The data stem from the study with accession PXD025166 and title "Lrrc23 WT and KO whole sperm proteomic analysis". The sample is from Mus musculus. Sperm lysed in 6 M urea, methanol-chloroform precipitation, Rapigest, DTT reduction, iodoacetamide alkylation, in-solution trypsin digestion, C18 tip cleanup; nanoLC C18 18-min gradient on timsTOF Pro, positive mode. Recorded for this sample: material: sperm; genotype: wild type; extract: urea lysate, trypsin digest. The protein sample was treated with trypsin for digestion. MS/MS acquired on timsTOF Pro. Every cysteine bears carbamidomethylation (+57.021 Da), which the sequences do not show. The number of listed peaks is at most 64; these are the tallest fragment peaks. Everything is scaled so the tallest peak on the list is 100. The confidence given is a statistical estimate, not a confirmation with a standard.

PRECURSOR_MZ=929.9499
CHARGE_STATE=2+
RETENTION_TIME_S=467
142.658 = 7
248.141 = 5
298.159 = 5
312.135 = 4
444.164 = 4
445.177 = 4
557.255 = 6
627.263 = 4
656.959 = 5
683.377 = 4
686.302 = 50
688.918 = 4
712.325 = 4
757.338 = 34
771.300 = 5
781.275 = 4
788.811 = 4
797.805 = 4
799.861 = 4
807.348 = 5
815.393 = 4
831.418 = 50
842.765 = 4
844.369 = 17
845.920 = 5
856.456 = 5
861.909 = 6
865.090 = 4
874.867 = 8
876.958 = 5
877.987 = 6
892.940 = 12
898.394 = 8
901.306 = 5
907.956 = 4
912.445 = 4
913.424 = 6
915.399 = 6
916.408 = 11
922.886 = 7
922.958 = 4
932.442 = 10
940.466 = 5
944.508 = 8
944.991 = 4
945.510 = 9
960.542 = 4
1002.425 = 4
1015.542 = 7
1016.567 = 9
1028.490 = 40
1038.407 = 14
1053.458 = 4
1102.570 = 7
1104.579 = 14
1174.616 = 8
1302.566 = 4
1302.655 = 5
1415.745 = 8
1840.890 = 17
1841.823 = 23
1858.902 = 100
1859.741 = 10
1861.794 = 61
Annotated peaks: y6 (757.338); y7 (844.369); y8 (915.399); y9 (1028.490); b7 (831.418); b8 (944.508); b9 (1015.542); b10 (1102.570); prec (1858.902); int(SSH) (312.135); b8 M+1 (945.510)
Call: QRSWSVSLASSHCPEK (85%); another sequence or form (15%)
PTMs: only the fixed ones
Formula: C78H123N25O26S
Intensity explained: 39%
Backbone bonds with an ion: 4 of 15
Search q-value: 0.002
Protein: Shieldin complex subunit 3 (Shld3, Q9CZV2)
Taxon: Mus musculus
Neutral mass: 1857.885 Da
Residues the ladder does not order: Q1-S7, S11-K16